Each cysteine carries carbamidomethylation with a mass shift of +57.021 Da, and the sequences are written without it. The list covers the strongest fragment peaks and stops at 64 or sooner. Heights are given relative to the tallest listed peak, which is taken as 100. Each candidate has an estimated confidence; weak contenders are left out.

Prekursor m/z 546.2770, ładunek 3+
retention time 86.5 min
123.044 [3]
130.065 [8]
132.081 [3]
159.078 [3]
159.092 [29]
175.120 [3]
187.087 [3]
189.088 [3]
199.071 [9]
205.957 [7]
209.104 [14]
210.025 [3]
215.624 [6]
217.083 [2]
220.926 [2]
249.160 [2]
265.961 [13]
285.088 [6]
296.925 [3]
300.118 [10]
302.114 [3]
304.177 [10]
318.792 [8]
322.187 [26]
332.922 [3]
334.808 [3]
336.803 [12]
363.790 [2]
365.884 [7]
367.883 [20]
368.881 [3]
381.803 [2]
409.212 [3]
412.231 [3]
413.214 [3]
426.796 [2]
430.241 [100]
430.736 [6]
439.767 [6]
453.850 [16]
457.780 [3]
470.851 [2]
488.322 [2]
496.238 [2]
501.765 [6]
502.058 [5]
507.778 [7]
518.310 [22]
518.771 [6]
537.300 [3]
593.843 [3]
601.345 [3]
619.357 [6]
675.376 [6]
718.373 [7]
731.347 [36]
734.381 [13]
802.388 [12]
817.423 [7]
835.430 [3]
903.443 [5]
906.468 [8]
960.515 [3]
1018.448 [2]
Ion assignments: y1 +R 175.12, y4 +PTG 430.24, y4(2+) 215.62, y6 +WD 731.35, y7 +A 802.39, b2 +HA 209.10, b3 +I 322.19, b5 +PV 518.31, b6 +T 619.36, b7 +D 734.38, b8 +T 835.43, b9 +A 906.47, y4-18 412.23, y4-17 413.21, b3-18 304.18, b6-18 601.35, b8-18 817.42, b8-18(2+) 409.21, TG internal 159.08, TD-28 internal 189.09, TD-18 internal 199.07, TD internal 217.08, WD internal 302.11, W immonium 159.09
Ranking:
#1 HAIPVTDTAWDPTGR: low, 50%
#2 HALPVTDTAWDPTGR: low, 50%

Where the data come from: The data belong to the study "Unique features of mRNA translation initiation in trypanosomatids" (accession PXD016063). Organisms in this study: Leishmania tarentolae and Trypanosoma cruzi strain CL Brener. Protease for the digest: trypsin. Note that the instrument was Q Exactive.